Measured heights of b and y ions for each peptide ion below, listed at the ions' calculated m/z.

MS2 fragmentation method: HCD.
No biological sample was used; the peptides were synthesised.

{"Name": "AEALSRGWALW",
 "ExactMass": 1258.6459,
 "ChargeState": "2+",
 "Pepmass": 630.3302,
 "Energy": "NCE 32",
 "x": [201.087, 205.097, 272.124, 318.181, 385.208, 389.218, 436.225, 471.743, 472.240, 528.285, 628.341, 685.363, 788.420, 871.442, 875.452, 942.479, 988.536, 1055.563, 1059.573],
 "intensity": [44, 85, 25, 32, 1, 1, 4, 9, 4, 2, 8, 6, 4, 26, 34, 100, 19, 74, 38],
 "assignment": ["b2", "y1", "b3", "y2", "b4", "y3", "b8^2+", "b9^2+", "b5", "b10^2+", "b6", "b7", "y6", "b8", "y7", "b9", "y8", "b10", "y9"]}

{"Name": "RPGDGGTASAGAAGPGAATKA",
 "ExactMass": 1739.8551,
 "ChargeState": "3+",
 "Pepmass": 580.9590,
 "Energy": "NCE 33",
 "x": [218.150, 242.119, 254.161, 308.177, 311.183, 319.198, 321.154, 336.687, 356.672, 372.206, 390.235, 400.188, 407.725, 426.210, 435.707, 461.272, 464.218, 483.231, 499.736, 518.293, 535.255, 540.253, 563.765, 601.312, 612.292, 615.346, 640.803, 641.300, 658.334, 672.367, 676.321, 712.337, 743.405, 799.369, 814.442, 826.411, 870.406, 871.463, 927.428, 942.500, 998.465, 1029.532, 1069.502, 1126.524],
 "intensity": [14, 3, 2, 49, 1, 16, 6, 13, 10, 5, 20, 24, 2, 12, 20, 8, 94, 2, 39, 16, 14, 8, 5, 1, 2, 59, 2, 22, 1, 100, 2, 34, 57, 27, 13, 1, 17, 42, 45, 7, 17, 4, 9, 11],
 "assignment": ["y2", "b5^2+", "b2", "y7^2+", "b3", "y3", "b7^2+", "y8^2+", "b8^2+", "y9^2+", "y4", "b9^2+", "y10^2+", "b4", "b10^2+", "y5", "b11^2+", "b5", "b12^2+", "y6", "b13^2+", "b6", "b14^2+", "y15^2+", "b15^2+", "y7", "b16^2+", "b7", "y17^2+", "y8", "b17^2+", "b8", "y9", "b9", "y10", "b20^2+", "b10", "y11", "b11", "y12", "b12", "y13", "b13", "b14"]}

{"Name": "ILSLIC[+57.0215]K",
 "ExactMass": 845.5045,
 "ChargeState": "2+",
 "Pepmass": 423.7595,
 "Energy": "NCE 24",
 "x": [147.113, 227.175, 314.207, 367.217, 420.228, 533.312, 620.344, 733.428],
 "intensity": [1, 23, 1, 2, 8, 5, 100, 15],
 "assignment": ["y1", "b2", "b3", "y6^2+", "y3", "y4", "y5", "y6"]}

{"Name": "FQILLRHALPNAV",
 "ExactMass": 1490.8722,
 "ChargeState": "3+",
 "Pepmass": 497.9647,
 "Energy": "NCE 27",
 "x": [118.086, 189.123, 276.134, 303.166, 386.247, 389.218, 400.219, 439.254, 454.777, 490.295, 502.302, 513.303, 546.837, 552.338, 595.364, 608.880, 615.386, 652.385, 672.909, 687.904, 771.488, 908.547, 979.584, 1092.668],
 "intensity": [53, 21, 34, 1, 1, 9, 6, 1, 9, 42, 2, 1, 86, 1, 7, 3, 1, 100, 1, 51, 2, 2, 5, 21],
 "assignment": ["y1", "y2", "b2", "y3", "b6^2+", "b3", "y4", "y8^2+", "b7^2+", "b8^2+", "b4", "y5", "b9^2+", "y10^2+", "b10^2+", "y11^2+", "b5", "b11^2+", "y12^2+", "b12^2+", "b6", "b7", "b8", "b9"]}

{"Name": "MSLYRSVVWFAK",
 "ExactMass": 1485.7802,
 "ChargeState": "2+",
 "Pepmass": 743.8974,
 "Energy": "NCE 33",
 "x": [147.113, 218.150, 219.080, 332.164, 365.218, 419.218, 468.752, 495.227, 551.298, 561.792, 578.319, 634.861, 635.326, 650.366, 651.328, 670.845, 678.377, 738.360, 749.434, 836.466, 837.429, 936.497, 992.568, 1122.576, 1155.631, 1268.715, 1269.645, 1340.682, 1355.747],
 "intensity": [57, 79, 6, 3, 47, 3, 5, 1, 29, 14, 1, 2, 6, 6, 8, 2, 6, 5, 1, 7, 23, 100, 4, 79, 4, 3, 39, 27, 3],
 "assignment": ["y1", "y2", "b2", "b3", "y3", "b7^2+", "b8^2+", "b4", "y4", "b9^2+", "y9^2+", "y10^2+", "b10^2+", "y5", "b5", "b11^2+", "y11^2+", "b6", "y6", "y7", "b7", "b8", "y8", "b9", "y9", "y10", "b10", "b11", "y11"]}

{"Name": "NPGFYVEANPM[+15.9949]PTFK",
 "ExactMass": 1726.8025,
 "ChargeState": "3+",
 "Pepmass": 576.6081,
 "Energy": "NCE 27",
 "x": [147.113, 212.103, 269.124, 294.181, 368.689, 416.193, 425.710, 492.282, 579.256, 639.317, 678.325, 736.370, 807.367, 850.413, 878.404, 921.450, 992.447],
 "intensity": [31, 11, 5, 3, 100, 15, 5, 9, 37, 7, 39, 72, 46, 18, 34, 8, 18],
 "assignment": ["y1", "b2", "b3", "y2", "y6^2+", "b4", "y7^2+", "y4", "b5", "y5", "b6", "y6", "b7", "y7", "b8", "y8", "b9"]}

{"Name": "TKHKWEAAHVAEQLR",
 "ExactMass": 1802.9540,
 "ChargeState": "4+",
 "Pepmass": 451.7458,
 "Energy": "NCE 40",
 "x": [175.119, 230.150, 248.156, 273.156, 288.203, 363.858, 367.209, 405.716, 416.262, 426.738, 441.235, 462.257, 476.754, 495.304, 497.775, 506.260, 525.611, 545.304, 562.296, 616.341, 630.336, 655.336, 681.383, 715.410, 719.383, 852.469, 923.506, 952.500, 994.543, 1123.585],
 "intensity": [82, 10, 9, 1, 16, 1, 4, 1, 30, 13, 5, 3, 7, 4, 4, 2, 4, 47, 4, 100, 1, 4, 2, 33, 2, 9, 4, 3, 3, 3],
 "assignment": ["y1", "b2", "b4^2+", "y4^2+", "y2", "b9^3+", "b3", "b6^2+", "y3", "y7^2+", "b7^2+", "y8^2+", "b8^2+", "b4", "y9^2+", "b13^3+", "y13^3+", "y4", "y10^2+", "y5", "b11^2+", "y11^2+", "b5", "y6", "y12^2+", "y7", "y8", "b8", "y9", "y10"]}

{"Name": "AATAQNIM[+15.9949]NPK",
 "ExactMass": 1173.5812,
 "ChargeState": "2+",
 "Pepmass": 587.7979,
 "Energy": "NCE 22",
 "x": [143.081, 244.129, 244.166, 315.166, 358.208, 430.718, 443.225, 466.237, 505.244, 516.761, 552.279, 557.268, 618.328, 670.352, 732.371, 817.387, 860.429, 931.467, 1028.483, 1032.514],
 "intensity": [10, 26, 24, 18, 22, 19, 18, 22, 45, 100, 10, 13, 25, 13, 59, 9, 60, 32, 1, 9],
 "assignment": ["b2", "b3", "y2", "b4", "y3", "y7^2+", "b5", "y8^2+", "y4", "y9^2+", "y10^2+", "b6", "y5", "b7", "y6", "b8", "y7", "y8", "b10", "y9"]}

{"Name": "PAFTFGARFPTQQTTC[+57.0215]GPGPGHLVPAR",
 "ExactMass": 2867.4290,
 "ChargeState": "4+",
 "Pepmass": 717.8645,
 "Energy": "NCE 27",
 "x": [169.097, 175.119, 316.166, 343.209, 346.714, 417.213, 423.751, 442.277, 498.259, 500.788, 529.299, 555.361, 564.282, 609.314, 659.838, 710.362, 725.367, 726.373, 750.052, 769.059, 774.391, 818.082, 851.764, 900.787, 924.466, 937.471, 1057.590],
 "intensity": [97, 21, 42, 49, 14, 24, 13, 21, 6, 27, 25, 11, 6, 23, 20, 27, 13, 17, 27, 90, 18, 74, 90, 100, 36, 10, 9],
 "assignment": ["b2", "y1", "b3", "y3", "y6^2+", "b4", "y8^2+", "y4", "b9^2+", "y10^2+", "y11^2+", "y5", "b5", "y12^2+", "y13^2+", "y14^2+", "b13^2+", "y20^3+", "y21^3+", "y22^3+", "y15^2+", "y23^3+", "y24^3+", "y25^3+", "y26^3+", "y18^2+", "y11"]}

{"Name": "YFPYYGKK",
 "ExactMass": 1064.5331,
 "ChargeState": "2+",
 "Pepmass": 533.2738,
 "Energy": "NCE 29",
 "x": [147.113, 275.208, 311.139, 332.229, 378.208, 451.742, 495.293, 658.356, 755.409, 902.477],
 "intensity": [8, 1, 13, 4, 40, 5, 10, 7, 100, 3],
 "assignment": ["y1", "y2", "b2", "y3", "y6^2+", "y7^2+", "y4", "y5", "y6", "y7"]}

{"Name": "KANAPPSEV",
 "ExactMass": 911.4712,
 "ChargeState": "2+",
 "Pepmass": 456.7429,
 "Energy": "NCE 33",
 "x": [118.086, 200.139, 241.640, 247.129, 290.166, 314.182, 333.682, 334.161, 385.219, 398.203, 431.214, 482.272, 528.266, 579.325, 599.304, 666.357, 795.400],
 "intensity": [100, 3, 12, 7, 2, 7, 3, 4, 96, 2, 18, 71, 53, 8, 1, 47, 61],
 "assignment": ["y1", "b2", "b5^2+", "y2", "b6^2+", "b3", "b7^2+", "y3", "b4", "b8^2+", "y4", "b5", "y5", "b6", "y6", "b7", "b8"]}

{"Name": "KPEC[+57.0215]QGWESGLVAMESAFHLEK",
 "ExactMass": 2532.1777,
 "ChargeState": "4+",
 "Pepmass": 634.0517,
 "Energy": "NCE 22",
 "x": [147.113, 226.155, 276.155, 322.147, 350.658, 355.198, 389.239, 416.222, 443.697, 458.908, 480.743, 506.926, 508.219, 526.298, 546.263, 549.940, 551.735, 580.245, 581.782, 611.966, 631.316, 636.788, 643.287, 673.367, 686.322, 687.858, 700.308, 716.369, 721.840, 744.404, 759.885, 824.406, 831.436, 886.388, 917.446, 945.956, 960.479, 1015.430, 1091.519, 1159.484, 1162.556],
 "intensity": [3, 6, 3, 3, 8, 5, 2, 2, 45, 3, 4, 11, 41, 2, 13, 3, 16, 6, 42, 8, 50, 9, 9, 4, 5, 15, 25, 49, 4, 4, 100, 80, 5, 15, 7, 5, 5, 6, 3, 2, 3],
 "assignment": ["y1", "b2", "y2", "b5^2+", "b6^2+", "b3", "y3", "y7^2+", "b7^2+", "y12^3+", "y8^2+", "y14^3+", "b8^2+", "y4", "y9^2+", "y15^3+", "b9^2+", "b10^2+", "y10^2+", "y16^3+", "y11^2+", "b11^2+", "b5", "y5", "b12^2+", "y12^2+", "b6", "y13^2+", "b13^2+", "y6", "y14^2+", "y15^2+", "y7", "b7", "y16^2+", "y17^2+", "y8", "b8", "y9", "b10", "y10"]}

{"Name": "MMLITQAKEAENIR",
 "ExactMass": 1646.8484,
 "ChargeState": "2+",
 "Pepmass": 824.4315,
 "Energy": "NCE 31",
 "x": [175.119, 263.088, 376.172, 402.246, 465.754, 489.256, 529.783, 531.289, 580.307, 590.304, 602.326, 636.849, 693.391, 718.363, 731.368, 758.911, 789.400, 859.463, 930.500, 1046.537, 1058.559, 1117.574, 1159.607, 1272.691, 1385.775],
 "intensity": [10, 76, 69, 9, 1, 7, 2, 5, 29, 5, 21, 26, 34, 1, 27, 12, 4, 36, 52, 4, 34, 2, 100, 23, 11],
 "assignment": ["y1", "b2", "b3", "y3", "y8^2+", "b4", "y9^2+", "y4", "y10^2+", "b5", "y5", "y11^2+", "y12^2+", "b6", "y6", "y13^2+", "b7", "y7", "y8", "b9", "y9", "b10", "y10", "y11", "y12"]}